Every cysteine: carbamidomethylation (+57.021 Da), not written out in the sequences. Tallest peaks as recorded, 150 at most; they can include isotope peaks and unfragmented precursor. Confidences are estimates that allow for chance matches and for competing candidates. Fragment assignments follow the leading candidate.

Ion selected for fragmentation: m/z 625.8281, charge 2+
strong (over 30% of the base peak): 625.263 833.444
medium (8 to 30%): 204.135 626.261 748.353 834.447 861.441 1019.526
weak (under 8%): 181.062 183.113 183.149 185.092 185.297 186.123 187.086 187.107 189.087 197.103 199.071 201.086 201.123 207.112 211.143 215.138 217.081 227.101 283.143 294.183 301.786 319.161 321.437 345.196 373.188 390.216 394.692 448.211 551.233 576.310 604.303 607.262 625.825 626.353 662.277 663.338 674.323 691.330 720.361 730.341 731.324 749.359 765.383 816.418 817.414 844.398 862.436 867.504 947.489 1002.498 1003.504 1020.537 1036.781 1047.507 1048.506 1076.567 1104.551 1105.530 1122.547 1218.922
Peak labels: 186.123 is y2-H2O, 187.107 is y2-NH3, 197.103 is b2-NH3, 204.135 is y2, 373.188 is y3-NH3, 390.216 is y3, 576.310 is a5, 604.303 is b5, 625.825 is prec++, 663.338 is a6, 691.330 is b6, 720.361 is a7, 730.341 is b7-H2O, 731.324 is b7-NH3, 748.353 is b7, 749.359 is b7 iso1, 833.444 is a8, 834.447 is a8 iso1, 844.398 is b8-NH3, 861.441 is b8, 1019.526 is y9-H2O, 1020.537 is y9-H2O iso1, 1047.507 is b9, 1048.506 is b9 iso1, 1104.551 is b10
Candidate: RGGWFSGLWGK
ID confidence: 99%
Also possible: none close
Modifications: none; Elemental formula: C60H83N17O13; Calculated mass: 1249.6356 Da; Error: +4.8 ppm; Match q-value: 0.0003; Source protein: Intermembrane lipid transfer protein VPS13C (VPS13C, Q709C8); Precursor neutral mass: 1249.642 Da; Stretches of unproven order: R1-F5

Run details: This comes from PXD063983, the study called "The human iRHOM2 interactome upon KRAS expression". The sample under study is from Homo sapiens. Sample conditions: material: cells (anti-HA immunoprecipitate); genotype: HA-iRhom2 wild type; treatment: GFP control; medium: DMEM high glucose with 10% FBS; extract: anti-HA pull-down, on-bead tryptic digest. Digested with trypsin. These are HCD spectra acquired on Q Exactive.